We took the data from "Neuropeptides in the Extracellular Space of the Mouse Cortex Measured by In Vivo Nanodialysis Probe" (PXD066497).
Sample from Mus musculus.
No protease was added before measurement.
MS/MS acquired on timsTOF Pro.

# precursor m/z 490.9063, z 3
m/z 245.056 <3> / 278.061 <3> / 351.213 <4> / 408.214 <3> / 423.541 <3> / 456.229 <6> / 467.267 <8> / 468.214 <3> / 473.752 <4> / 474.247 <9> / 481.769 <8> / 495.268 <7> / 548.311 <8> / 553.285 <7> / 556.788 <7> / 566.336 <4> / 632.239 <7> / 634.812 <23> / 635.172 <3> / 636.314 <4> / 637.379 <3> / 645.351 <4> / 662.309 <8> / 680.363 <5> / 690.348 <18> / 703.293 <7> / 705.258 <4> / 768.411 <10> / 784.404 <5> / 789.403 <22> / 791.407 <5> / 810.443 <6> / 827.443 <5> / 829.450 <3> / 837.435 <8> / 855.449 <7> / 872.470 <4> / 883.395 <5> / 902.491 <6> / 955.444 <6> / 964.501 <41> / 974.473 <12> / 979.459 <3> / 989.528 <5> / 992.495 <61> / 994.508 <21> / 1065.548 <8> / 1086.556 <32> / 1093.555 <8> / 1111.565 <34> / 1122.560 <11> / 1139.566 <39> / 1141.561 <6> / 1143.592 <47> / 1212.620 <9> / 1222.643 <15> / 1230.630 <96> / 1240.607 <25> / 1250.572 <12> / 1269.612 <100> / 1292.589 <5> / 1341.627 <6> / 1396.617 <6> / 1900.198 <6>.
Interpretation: [-17.0265]-QRAKVAMSHFEPS
Confidence in the match: 99%
Modifications: cyclisation to pyroglutamate on the N-terminus; Elemental formula: C64H99N19O19S; Calculated monoisotopic mass: 1469.7085 Da; Bonds covered: 8 of 12; From protein: Aconitate hydratase, mitochondrial (Aco2, Q99KI0); Position in protein: 28-40; Order taken from the database: Q1-K4, P12-S13
Peak annotations: b4 at 467.267, b5 at 566.336, b11²⁺ at 634.812, b6 at 637.379, y6 at 703.293, b7 at 768.411, a8 at 827.443, b8-H2O at 837.435, b8 at 855.449, a9 at 964.501, b9-H2O at 974.473, b9 at 992.495, a10 at 1111.565, b10-NH3 at 1122.560, b10 at 1139.566